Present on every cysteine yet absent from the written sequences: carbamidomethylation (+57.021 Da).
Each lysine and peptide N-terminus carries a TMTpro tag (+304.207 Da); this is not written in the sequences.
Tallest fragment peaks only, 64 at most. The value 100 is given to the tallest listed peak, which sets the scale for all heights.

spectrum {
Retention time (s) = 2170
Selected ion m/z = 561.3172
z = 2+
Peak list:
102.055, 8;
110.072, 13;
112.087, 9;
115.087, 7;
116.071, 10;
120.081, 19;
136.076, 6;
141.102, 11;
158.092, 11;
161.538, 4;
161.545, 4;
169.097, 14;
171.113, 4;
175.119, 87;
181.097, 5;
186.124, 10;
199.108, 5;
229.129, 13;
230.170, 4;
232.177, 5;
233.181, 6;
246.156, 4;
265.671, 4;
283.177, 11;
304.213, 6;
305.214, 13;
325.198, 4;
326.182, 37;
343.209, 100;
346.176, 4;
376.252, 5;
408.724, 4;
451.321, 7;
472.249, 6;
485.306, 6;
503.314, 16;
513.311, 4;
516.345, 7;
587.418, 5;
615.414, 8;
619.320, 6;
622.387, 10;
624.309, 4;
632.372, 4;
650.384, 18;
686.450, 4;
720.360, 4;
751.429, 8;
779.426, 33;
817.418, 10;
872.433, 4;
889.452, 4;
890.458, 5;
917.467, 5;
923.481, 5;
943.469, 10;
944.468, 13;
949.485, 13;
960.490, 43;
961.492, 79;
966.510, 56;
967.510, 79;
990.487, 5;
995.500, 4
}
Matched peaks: y1 +R 175.12 | y2 +A 246.16 | y3 +P 343.21 | y4 +E 472.25 | y5 +F 619.32 | b2 +PT 503.31 | b3 +F 650.38 | b4 +E 779.43 | y1-NH3 158.09 | y2-NH3 229.13 | y3-H2O 325.20 | y3-NH3 326.18 | b2-H2O 485.31 | b3-H2O 632.37 | a3 622.39 | a4 751.43 | int(PA-CO) 141.10 | int(PA) 169.10 | imm E 102.06 | imm R-NH3 112.09 | imm F 120.08 | tag ion 305.21
Call: PTFEPAR - 99%
Formula: C45[13C]7H81N11[15N]2O14
Cleavages seen: 5 of 6
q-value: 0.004

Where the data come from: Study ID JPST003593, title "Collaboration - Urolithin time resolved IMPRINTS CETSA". The biological material was derived from Homo sapiens. Time-resolved IMPRINTS-CETSA was used to profile changes in protein thermal stability and abundance in HEK293 cells treated with urolithin. Cells from three biological replicates treated with DMSO or urolithin for 30 min, 2 h, 6 h and 12 h were heated and multiplexed with TMT16 labels, and each multiplex was fractionated before LC-MS. The sample: strain: HEK293; material: cells; fraction: 8. Protease used: trypsin. Acquired on Q Exactive with HCD.